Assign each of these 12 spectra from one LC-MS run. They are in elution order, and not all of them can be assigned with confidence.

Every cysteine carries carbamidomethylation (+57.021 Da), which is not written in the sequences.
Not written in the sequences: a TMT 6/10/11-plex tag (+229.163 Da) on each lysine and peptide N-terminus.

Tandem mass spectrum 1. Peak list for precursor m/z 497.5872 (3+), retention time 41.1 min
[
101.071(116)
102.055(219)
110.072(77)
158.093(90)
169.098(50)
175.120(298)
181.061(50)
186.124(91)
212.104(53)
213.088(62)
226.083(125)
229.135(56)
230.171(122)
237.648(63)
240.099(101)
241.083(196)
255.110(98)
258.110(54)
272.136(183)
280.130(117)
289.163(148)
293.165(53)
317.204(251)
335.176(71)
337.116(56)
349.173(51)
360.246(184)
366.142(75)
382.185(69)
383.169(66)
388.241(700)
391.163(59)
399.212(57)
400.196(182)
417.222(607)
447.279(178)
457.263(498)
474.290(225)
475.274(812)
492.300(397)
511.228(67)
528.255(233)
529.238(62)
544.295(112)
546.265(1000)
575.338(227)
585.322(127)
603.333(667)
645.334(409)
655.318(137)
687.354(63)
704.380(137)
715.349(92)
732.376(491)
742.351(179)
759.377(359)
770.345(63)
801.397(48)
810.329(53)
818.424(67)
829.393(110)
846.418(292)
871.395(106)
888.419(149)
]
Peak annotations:
mz,ion
175.120,y1 +R
289.163,y2 +N
417.222,y3 +Q
546.265,y4 +E
645.334,y5 +V
759.377,y6 +N
888.419,y7 +E
317.204,b1 +S
388.241,b2 +A
475.274,b3 +S
603.333,b4 +Q
732.376,b5 +E
846.418,b6 +N
158.093,y1-NH3
272.136,y2-NH3
399.212,y3-H2O
400.196,y3-NH3
528.255,y4-H2O
529.238,y4-NH3
742.351,y6-NH3
871.395,y7-NH3
457.263,b3-H2O
585.322,b4-H2O
715.349,b5-NH3
829.393,b6-NH3
360.246,a2
447.279,a3
575.338,a4
704.380,a5
818.424,a6
240.099,QE-H2O internal
258.110,QE internal
101.071,immonium Q
102.055,immonium E
230.171,cleaved tag
Peptide: SASQENVEQNR
Certainty: 99%
Formula: C56[13C]4H100N19[15N]O24; Calculated monoisotopic mass: 1489.7324 Da

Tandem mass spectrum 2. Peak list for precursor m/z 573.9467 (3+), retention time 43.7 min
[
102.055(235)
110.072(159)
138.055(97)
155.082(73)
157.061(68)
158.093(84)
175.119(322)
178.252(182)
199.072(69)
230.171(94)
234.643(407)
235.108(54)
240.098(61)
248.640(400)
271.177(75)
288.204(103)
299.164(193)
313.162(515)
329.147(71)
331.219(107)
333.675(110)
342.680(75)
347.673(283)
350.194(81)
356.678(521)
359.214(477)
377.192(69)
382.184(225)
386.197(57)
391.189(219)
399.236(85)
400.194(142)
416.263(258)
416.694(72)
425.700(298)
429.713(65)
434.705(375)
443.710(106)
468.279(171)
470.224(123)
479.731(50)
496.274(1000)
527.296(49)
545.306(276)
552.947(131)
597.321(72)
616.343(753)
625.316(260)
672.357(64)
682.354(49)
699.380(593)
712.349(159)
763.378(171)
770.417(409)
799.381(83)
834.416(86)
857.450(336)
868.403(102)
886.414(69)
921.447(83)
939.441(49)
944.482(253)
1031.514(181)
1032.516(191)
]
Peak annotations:
mz,ion
175.119,y1 +R
288.204,y2 +L
416.263,y3 +Q
545.306,y4 +E
616.343,y5 +A
763.378,y6 +M[Oxidation]
834.416,y7 +A
921.447,y8 +S
359.214,b1 +Q[Deamidated]
496.274,b2 +H
248.640,b2^2+
625.316,b3 +E
313.162,b3^2+
712.349,b4 +S
356.678,b4^2+
799.381,b5 +S
400.194,b5^2+
886.414,b6 +S
443.710,b6^2+
158.093,y1-NH3
271.177,y2-NH3
399.236,y3-NH3
527.296,y4-H2O
699.380,y6-CH4SO
770.417,y7-CH4SO
857.450,y8-CH4SO
944.482,y9-CH4SO
1031.514,y10-CH4SO
347.673,b4-H2O^2+
391.189,b5-H2O^2+
868.403,b6-H2O
434.705,b6-H2O^2+
939.441,b7-H2O
470.224,b7-H2O^2+
331.219,a1
468.279,a2
597.321,a3
329.147,AEQ internal
102.055,immonium E
110.072,immonium H
230.171,cleaved tag
1032.516,y10-CH4SO 13C
Peptide: Q[Deamidated]HESSSAM[Oxidation]AEQLR
Certainty: 99%
Formula: C66[13C]4H115N20[15N]O27S; Calculated monoisotopic mass: 1718.8097 Da

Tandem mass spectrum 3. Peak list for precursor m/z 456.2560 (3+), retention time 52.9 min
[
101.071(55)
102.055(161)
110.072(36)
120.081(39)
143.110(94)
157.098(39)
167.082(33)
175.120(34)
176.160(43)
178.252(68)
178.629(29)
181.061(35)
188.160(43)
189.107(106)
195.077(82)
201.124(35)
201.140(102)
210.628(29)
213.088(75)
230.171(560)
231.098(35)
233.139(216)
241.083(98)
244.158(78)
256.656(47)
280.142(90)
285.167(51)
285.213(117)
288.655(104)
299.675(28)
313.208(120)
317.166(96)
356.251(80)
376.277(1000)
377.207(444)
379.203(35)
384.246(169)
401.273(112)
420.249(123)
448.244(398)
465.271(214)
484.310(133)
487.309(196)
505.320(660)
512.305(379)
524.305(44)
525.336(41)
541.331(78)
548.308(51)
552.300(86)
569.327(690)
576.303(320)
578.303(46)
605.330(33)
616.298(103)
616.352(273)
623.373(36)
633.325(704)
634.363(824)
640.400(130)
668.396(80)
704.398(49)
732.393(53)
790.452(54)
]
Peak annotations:
mz,ion
376.277,y1 +K
505.320,y2 +E
634.363,y3 +E
790.452,y5 +GV
377.207,b1 +M[Oxidation]
448.244,b2 +A
576.303,b3 +Q
633.325,b4 +G
732.393,b5 +V
487.309,y2-H2O
244.158,y2-H2O^2+
616.352,y3-H2O
384.246,b2-CH4SO
512.305,b3-CH4SO
569.327,b4-CH4SO
616.298,b4-NH3
668.396,b5-CH4SO
420.249,a2
548.308,a3
605.330,a4
704.398,a5
157.098,GV internal
101.071,immonium Q
102.055,immonium E
230.171,cleaved tag
Peptide: M[Oxidation]AQGVEEK as its M+1 isotope
Certainty: 99%
Formula: C52[13C]8H102N12[15N]2O19S; Calculated monoisotopic mass: 1364.7375 Da

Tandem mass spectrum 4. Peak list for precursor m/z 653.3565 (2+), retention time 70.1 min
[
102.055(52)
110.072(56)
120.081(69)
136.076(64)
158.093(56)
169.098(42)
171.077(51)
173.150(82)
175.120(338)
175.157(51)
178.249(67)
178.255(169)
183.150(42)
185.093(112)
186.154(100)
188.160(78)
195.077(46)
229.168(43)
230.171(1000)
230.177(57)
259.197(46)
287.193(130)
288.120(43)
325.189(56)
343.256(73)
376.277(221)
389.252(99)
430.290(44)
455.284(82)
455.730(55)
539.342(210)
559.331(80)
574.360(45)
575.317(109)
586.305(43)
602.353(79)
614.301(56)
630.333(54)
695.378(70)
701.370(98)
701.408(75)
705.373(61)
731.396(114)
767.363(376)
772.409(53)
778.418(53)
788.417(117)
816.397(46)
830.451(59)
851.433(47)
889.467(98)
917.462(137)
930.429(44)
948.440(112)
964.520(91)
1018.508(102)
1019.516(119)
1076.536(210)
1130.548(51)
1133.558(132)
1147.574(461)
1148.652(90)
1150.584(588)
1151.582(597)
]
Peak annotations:
mz,ion
175.120,y1 +R
389.252,y3 +TI
575.317,y5 +GE
851.433,y7 +FE
1019.516,y9 +PA
287.193,b1 +G
455.284,b3 +PA
602.353,b4 +F
731.396,b5 +E
788.417,b6 +G
917.462,b7 +E
1018.508,b8 +T
158.093,y1-NH3
259.197,a1
574.360,a4
889.467,a7
288.120,GET internal
102.055,immonium E
120.081,immonium F
230.171,cleaved tag
Peptide: GPAFEGETIR
Certainty: 99%
Formula: C55[13C]4H93N14[15N]O18; Calculated monoisotopic mass: 1304.6928 Da

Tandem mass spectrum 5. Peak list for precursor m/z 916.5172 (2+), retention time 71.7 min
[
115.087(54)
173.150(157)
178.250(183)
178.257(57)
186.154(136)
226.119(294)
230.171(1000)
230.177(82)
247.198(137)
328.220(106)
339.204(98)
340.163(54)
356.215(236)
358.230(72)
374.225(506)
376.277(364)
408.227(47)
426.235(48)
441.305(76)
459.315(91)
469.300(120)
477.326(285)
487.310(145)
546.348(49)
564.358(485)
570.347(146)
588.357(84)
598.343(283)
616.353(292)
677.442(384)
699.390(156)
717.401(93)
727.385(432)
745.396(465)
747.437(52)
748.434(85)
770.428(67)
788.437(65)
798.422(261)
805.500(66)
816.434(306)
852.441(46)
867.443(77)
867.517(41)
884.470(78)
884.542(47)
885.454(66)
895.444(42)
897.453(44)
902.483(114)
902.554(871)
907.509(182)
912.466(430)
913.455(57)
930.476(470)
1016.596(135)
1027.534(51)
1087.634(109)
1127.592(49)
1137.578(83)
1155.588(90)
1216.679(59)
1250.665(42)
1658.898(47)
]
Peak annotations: no assignments
Peptide: not identified

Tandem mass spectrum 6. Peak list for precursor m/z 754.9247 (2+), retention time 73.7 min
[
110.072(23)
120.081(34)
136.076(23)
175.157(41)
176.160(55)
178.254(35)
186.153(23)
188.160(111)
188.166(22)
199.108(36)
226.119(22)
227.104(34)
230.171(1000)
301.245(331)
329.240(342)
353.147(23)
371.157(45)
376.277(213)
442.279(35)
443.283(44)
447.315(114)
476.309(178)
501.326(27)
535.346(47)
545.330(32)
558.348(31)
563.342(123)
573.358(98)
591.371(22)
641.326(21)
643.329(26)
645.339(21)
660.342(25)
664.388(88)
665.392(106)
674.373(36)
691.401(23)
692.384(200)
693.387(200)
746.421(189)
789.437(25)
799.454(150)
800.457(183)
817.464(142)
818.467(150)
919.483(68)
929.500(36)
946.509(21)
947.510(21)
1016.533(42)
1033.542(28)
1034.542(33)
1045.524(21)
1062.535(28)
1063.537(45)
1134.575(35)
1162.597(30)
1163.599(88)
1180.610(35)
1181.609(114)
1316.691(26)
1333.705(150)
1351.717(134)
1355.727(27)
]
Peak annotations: no assignments
Peptide: unidentified

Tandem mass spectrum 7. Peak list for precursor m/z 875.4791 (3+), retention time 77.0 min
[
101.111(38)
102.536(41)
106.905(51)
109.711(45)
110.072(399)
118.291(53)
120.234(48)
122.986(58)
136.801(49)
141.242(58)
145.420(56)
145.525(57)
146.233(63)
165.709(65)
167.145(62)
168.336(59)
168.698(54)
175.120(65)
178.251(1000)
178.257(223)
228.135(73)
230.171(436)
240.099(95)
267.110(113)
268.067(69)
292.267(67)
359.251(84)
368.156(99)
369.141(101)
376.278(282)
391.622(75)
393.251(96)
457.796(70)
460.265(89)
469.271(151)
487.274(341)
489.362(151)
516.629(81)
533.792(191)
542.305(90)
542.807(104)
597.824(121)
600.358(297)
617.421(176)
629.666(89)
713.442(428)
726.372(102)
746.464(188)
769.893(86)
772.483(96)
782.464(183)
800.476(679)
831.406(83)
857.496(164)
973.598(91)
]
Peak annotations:
mz,ion
376.278,y1 +K
489.362,y2 +L
617.421,y3 +Q
746.464,y4 +E
973.598,y6 +VQ
487.274,b3 +EGA
600.358,b4 +L
713.442,b5 +L
800.476,b6 +S
469.271,b7^2+ +H
533.792,b8^2+ +E
597.824,b9^2+ +Q
726.372,b11^2+ +QE
359.251,y1-NH3
857.496,y5-NH3
782.464,b6-H2O
460.265,b7-H2O^2+
772.483,a6
228.135,QV internal
267.110,HE internal
110.072,immonium H
230.171,cleaved tag
Peptide: EGALLSHEQQEAQVQEQLK as its M+1 isotope
Certainty: 99%
Formula: C107[13C]8H189N29[15N]2O38; Calculated monoisotopic mass: 2622.4019 Da

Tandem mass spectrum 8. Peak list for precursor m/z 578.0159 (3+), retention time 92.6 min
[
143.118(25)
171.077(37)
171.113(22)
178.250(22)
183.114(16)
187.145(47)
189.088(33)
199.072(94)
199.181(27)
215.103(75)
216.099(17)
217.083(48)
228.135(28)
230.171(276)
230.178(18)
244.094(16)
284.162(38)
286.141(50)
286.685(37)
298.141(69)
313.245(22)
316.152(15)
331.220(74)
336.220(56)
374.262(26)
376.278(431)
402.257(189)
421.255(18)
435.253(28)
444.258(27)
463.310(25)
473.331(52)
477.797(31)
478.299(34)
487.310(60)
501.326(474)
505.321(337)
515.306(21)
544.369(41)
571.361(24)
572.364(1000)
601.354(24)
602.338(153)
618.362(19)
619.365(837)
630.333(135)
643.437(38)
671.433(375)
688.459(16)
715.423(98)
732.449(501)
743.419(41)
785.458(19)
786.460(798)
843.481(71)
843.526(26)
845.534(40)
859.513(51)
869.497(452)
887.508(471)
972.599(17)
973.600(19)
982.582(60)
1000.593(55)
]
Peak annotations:
mz,ion
376.278,y1 +K
505.321,y2 +Q[Deamidated]
619.365,y3 +N
732.449,y4 +I
845.534,y5 +I
331.220,b1 +T
402.257,b2 +A
501.326,b3 +V
572.364,b4 +A
671.433,b5 +V
786.460,b6 +D
887.508,b7 +T
1000.593,b8 +I
487.310,y2-H2O
601.354,y3-H2O
602.338,y3-NH3
715.423,y4-NH3
869.497,b7-H2O
982.582,b8-H2O
374.262,a2
473.331,a3
544.369,a4
643.437,a5
859.513,a7
972.599,a8
143.118,AV-CO internal
171.113,AV internal
189.088,DT-CO internal
199.072,DT-H2O internal
215.103,VD internal
216.099,NQ[Deamidated]-CO internal
217.083,DT internal
228.135,IN internal
244.094,NQ[Deamidated] internal
286.141,AVD internal
298.141,VDT-H2O internal
316.152,VDT internal
230.171,cleaved tag
973.600,a8 13C
Peptide: TAVAVDTIINQ[Deamidated]K
Certainty: 99%
Formula: C71[13C]8H136N16[15N]2O24; Calculated monoisotopic mass: 1731.0184 Da

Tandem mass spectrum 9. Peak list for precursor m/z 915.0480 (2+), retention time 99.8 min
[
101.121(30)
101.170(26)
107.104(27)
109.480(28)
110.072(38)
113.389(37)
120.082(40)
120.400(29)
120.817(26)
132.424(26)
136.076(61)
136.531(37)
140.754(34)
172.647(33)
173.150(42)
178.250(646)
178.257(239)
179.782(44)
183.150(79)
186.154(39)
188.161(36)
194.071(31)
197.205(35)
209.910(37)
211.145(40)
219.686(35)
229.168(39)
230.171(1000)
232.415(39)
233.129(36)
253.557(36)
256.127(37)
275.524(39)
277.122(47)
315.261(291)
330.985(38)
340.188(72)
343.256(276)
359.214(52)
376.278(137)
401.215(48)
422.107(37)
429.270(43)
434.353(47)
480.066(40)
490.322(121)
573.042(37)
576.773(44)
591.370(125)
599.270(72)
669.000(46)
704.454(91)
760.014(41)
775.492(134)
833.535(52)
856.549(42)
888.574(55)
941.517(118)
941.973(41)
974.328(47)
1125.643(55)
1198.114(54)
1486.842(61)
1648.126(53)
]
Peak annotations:
mz,ion
376.278,y1 +K
490.322,y2 +N
591.370,y3 +T
704.454,y4 +L
775.492,y5 +A
888.574,y6 +I
1486.842,y11
343.256,b1 +L
941.517,b6
1125.643,b8 +IA
315.261,a1
599.270,P[Oxidation]LEEN internal
230.171,cleaved tag
Peptide: LP[Oxidation]LEENIALTNK
Certainty: 70%

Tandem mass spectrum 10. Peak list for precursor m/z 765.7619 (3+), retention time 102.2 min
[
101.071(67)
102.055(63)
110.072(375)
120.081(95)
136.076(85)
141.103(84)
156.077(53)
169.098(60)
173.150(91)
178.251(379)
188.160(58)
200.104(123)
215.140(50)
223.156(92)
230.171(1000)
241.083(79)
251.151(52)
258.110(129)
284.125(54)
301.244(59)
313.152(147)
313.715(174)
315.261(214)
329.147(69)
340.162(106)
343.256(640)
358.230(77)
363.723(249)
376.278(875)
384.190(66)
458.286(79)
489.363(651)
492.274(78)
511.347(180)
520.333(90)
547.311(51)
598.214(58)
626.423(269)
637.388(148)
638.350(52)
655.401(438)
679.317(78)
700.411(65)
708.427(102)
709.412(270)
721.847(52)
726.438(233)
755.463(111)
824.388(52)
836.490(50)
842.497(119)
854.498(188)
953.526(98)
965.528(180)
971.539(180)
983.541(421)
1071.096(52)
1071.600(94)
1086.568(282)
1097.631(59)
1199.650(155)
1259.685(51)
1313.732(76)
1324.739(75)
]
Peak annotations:
mz,ion
376.278,y1 +K
489.363,y2 +I
626.423,y3 +H
313.715,y3^2+
755.463,y4 +E
842.497,y5 +S
971.539,y6 +E
1086.568,y7 +D
1199.650,y8 +L
343.256,b1 +L
655.401,b4 +P[Oxidation]AQ
726.438,b5 +A
854.498,b6 +Q
983.541,b7 +E
1324.739,b10 +ILD
953.526,y6-H2O
637.388,b4-H2O
708.427,b5-H2O
709.412,b5-NH3
836.490,b6-H2O
965.528,b7-H2O
315.261,a1
200.104,AQ internal
223.156,HI-CO internal
251.151,HI internal
258.110,QE internal
313.152,P[Oxidation]AQ internal
329.147,AQE internal
384.190,P[Oxidation]AQA internal
101.071,immonium Q
102.055,immonium E
110.072,immonium H
230.171,cleaved tag
Peptide: LP[Oxidation]AQAQEILDESEHIK
Certainty: 30%

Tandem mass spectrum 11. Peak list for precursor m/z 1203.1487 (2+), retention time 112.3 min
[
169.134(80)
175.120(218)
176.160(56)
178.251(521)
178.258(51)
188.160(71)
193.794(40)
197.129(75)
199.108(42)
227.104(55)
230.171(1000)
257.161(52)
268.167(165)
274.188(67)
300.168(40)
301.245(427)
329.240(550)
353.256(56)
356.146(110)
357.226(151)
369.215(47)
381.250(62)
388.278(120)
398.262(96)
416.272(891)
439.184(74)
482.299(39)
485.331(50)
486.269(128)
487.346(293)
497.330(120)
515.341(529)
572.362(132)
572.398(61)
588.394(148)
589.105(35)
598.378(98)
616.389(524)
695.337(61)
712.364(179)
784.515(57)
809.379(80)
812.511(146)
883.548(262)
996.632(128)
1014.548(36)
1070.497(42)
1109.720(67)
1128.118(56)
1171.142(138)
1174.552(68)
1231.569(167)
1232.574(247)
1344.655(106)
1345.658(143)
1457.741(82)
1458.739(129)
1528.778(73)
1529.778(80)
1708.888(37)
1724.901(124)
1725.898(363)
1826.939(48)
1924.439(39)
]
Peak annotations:
mz,ion
175.120,y1 +R
274.188,y2 +V
329.240,b1 +V
416.272,b2 +S
515.341,b3 +V
616.389,b4 +T
812.511,b6 +PV
883.548,b7 +A
996.632,b8 +L
1109.720,b9 +L
257.161,y2-NH3
357.226,y3-CH4SO
486.269,y4-CH4SO
712.364,y6-CH4SO
1174.552,y10-CH4SO
1231.569,y11-CH4SO
1344.655,y12-CH4SO
1457.741,y13-CH4SO
1528.778,y14-CH4SO
1724.901,y16-CH4SO
398.262,b2-H2O
497.330,b3-H2O
598.378,b4-H2O
301.245,a1
388.278,a2
487.346,a3
588.394,a4
784.515,a6
169.134,PV-CO internal
197.129,PV internal
199.108,TP internal
227.104,PE internal
268.167,PVA internal
356.146,PEE internal
369.215,TPVA internal
381.250,PVAL internal
230.171,cleaved tag
1232.574,y11-CH4SO 13C
1345.658,y12-CH4SO 13C
1458.739,y13-CH4SO 13C
1529.778,y14-CH4SO 13C
1725.898,y16-CH4SO 13C
Peptide: VSVTPVALLGSNFNPEEM[Oxidation]VR as its M+1 isotope
Certainty: 85%
Other possibilities: VSVTPVALLGSNFNP[Oxidation]EEMVR as its M+1 isotope (confidence 15%)
The fragments leave the site open.
Formula: C103[13C]4H175N26[15N]O33S; Calculated monoisotopic mass: 2403.2671 Da

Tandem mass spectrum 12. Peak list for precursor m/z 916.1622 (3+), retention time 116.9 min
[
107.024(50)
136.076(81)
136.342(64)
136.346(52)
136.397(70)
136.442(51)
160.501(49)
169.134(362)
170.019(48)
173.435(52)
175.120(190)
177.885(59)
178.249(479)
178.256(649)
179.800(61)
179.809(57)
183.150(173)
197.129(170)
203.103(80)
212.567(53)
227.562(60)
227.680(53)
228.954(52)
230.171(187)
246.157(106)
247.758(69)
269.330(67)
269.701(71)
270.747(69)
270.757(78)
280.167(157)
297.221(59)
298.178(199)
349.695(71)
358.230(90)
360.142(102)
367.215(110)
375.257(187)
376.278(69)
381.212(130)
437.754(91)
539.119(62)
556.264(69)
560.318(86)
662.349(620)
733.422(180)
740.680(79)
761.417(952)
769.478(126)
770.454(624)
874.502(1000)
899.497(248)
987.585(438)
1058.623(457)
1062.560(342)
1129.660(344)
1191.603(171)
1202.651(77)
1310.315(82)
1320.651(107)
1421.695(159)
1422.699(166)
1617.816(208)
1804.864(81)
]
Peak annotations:
mz,ion
175.120,y1 +R
246.157,y2 +A
560.318,y5 +SNL
770.454,y7 +PI
899.497,y8 +E
1062.560,y9 +Y
1191.603,y10 +E
1320.651,y11 +E
1421.695,y12 +T
1617.816,y14 +PV
358.230,b1 +Q
662.349,b3 +W[Trp->Kynurenin]N
761.417,b4 +V
874.502,b5 +L
987.585,b6 +I
1058.623,b7 +A
1129.660,b8 +A
733.422,a4
169.134,PV-CO internal
197.129,PV internal
280.167,PVT-H2O internal
298.178,PVT internal
360.142,TEE internal
556.264,PVTEE internal
136.076,immonium Y
230.171,cleaved tag
1422.699,y12 13C
Peptide: QW[Trp->Kynurenin]NVLIAAPVTEEYEPISNLAR
Certainty: 90%
Formula: C121[13C]4H197N30[15N]O38; Calculated monoisotopic mass: 2745.4540 Da

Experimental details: Biological source: Desulfitobacterium hafniense DCB-2. Conditions of this sample: strain: DCB-2; material: cells; extract: OFF-Gel peptide fraction; fraction: 02. Proteins were digested with trypsin. Instrument: Orbitrap Fusion Lumos (fragmentation by HCD).